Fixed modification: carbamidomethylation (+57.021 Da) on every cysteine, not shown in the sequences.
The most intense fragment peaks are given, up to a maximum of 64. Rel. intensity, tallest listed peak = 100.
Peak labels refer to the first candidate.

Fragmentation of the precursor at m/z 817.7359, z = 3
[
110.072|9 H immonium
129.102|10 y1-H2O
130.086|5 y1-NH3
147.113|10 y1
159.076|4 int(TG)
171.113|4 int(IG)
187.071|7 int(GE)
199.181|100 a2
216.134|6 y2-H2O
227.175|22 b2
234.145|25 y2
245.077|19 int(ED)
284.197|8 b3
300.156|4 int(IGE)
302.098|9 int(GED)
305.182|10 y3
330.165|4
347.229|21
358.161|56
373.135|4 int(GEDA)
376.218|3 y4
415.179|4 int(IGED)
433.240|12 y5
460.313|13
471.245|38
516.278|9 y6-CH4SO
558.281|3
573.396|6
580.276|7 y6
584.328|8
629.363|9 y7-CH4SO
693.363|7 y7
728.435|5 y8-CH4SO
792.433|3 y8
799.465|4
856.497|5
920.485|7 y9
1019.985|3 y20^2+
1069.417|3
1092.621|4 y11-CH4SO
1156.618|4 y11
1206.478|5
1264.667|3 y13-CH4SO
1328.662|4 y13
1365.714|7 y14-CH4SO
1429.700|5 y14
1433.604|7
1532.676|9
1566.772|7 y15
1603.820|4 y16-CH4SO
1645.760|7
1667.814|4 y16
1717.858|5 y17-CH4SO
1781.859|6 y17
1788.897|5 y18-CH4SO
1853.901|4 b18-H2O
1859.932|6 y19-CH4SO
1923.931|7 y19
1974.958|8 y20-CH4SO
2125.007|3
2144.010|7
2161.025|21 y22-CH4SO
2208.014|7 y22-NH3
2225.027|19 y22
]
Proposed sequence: LIGEDAANTHTGDHVQVLM[+15.9949]GAASK - 99%
Elemental formula: C102H167N31O37S | Precursor mass error: -0.0 ppm | Intensity explained: 69% | Bonds covered: 19 of 23 | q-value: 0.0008 | Protein match: Uncharacterized protein LOC118278690 isoform X3 (LOC118278690, A0A9R0E5I5) | Protein positions: 516-539 | Organism: Spodoptera frugiperda | Neutral mass: 2450.186 Da

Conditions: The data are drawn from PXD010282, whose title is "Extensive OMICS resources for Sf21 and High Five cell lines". Species in the dataset: Spodoptera frugiperda and Trichoplusia ni. Conditions of this sample: strain: Sf21; material: cells; extract: tryptic peptides, high pH reversed-phase prefractionated; method: MaxQuant Andromeda peak list, HCD FTMS. Peptides were produced with trypsin as the protease. Note that fragments of known charge are reported as if singly charged.